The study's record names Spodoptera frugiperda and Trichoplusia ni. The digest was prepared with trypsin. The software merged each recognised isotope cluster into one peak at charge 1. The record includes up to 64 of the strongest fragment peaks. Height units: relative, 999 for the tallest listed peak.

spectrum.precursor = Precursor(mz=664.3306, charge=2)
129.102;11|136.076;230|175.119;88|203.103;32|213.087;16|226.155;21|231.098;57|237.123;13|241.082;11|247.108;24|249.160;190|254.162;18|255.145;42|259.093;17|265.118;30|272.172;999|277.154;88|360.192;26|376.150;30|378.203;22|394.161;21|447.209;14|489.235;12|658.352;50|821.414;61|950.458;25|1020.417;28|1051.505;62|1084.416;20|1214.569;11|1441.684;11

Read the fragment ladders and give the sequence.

For precursor m/z 664.3306 and charge 2+: neutral mass 1326.647 Da.

y series, C-terminal end first, starting from the mass of water plus a proton (19.018):
y1 175.119: +156.101 = R
y2 272.172: +97.053 = P
y(n) 658.352: +386.180 = a gap, not read here
y(n) 821.414: +163.062 = Y
y(n) 950.458: +129.044 = E
y(n) 1051.505: +101.047 = T
y(n) 1214.569: +163.064 = Y
MH+ - last y ion: 113.08 = L/I

The b ions, taken from the N-terminus, build up from a proton (1.007):
b2 277.154: +276.147 = tentatively L/I + Y, order unknown
b3 378.203: +101.049 = T

The steps fix LYTEY{386.180}PR, where a mass stands for residues that they leave open. I and L are not distinguished.

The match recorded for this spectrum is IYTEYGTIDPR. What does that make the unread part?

Gap 386.180 -> GTID (386.180)
Whole peptide: calculated 1326.646 Da, measured 1326.647.

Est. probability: 99%
Fragment assignments:
- 136.076: imm Y
- 175.119: y1
- 203.103: int TE-CO
- 213.087: int DP
- 231.098: int TE
- 237.123: int YT-CO
- 247.108: int YT-H2O
- 249.160: a2
- 254.162: y2-H2O
- 255.145: y2-NH3
- 265.118: int YT
- 272.172: y2
- 277.154: b2
- 360.192: b3-H2O
- 376.150: int YTE-H2O
- 378.203: b3
- 394.161: int YTE
- 489.235: b4-H2O
- 658.352: y6
- 821.414: y7
- 950.458: y8
- 1051.505: y9
- 1214.569: y10